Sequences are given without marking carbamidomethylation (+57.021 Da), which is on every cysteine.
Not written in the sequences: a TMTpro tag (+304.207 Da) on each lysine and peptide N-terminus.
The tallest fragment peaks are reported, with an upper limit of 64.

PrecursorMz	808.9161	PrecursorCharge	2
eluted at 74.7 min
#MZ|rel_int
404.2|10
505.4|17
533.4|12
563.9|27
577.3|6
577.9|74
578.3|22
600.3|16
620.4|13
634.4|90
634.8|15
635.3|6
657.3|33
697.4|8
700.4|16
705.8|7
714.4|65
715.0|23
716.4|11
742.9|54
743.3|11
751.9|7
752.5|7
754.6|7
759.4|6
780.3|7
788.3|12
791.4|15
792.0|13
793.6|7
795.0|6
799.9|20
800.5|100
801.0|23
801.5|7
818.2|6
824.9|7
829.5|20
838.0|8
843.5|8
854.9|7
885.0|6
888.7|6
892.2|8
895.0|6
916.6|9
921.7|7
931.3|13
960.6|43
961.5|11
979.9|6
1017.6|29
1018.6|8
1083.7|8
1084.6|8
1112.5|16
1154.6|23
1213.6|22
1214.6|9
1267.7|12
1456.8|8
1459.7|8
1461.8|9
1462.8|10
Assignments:
600.3  y5
657.3  y6
788.3  y7
1112.5  y10
1213.6  y11
404.2  b1
505.4  b2
716.4  b4
829.5  b5
960.6  b6
1017.6  b7
1154.6  b8
577.9  b8 2+
1267.7  b9
634.4  b9 2+
714.4  b10 2+
742.9  b11 2+
1456.8  a11
799.9  precursor-H2O 2+
961.5  b6 M+1
1018.6  b7 M+1
1214.6  y11 M+1
Candidate: VTPNLMGHLCGN
ID confidence: 0.99
Modified residues: only the fixed ones; Molecular formula: C62[13C]7H114N18[15N]2O20S2; Explained intensity: 54%; Bonds covered: 10 of 11; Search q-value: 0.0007; From protein: Extracellular matrix protein 1 (ECM1, A0A5K1UPK1); Protein's organism: Macaca mulatta

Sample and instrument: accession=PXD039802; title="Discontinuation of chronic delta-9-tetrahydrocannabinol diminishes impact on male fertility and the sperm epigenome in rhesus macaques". The biological material was derived from Macaca mulatta. Conditions of this sample: run type: fraction series; material: seminal fluid; mixed conditions: pre-THC, moderate THC, heavy THC and post-discontinuation samples plus pooled reference. Protease used: trypsin. The instrument used was Orbitrap Fusion. MS2 resolution: low (0.5 m/z tolerance).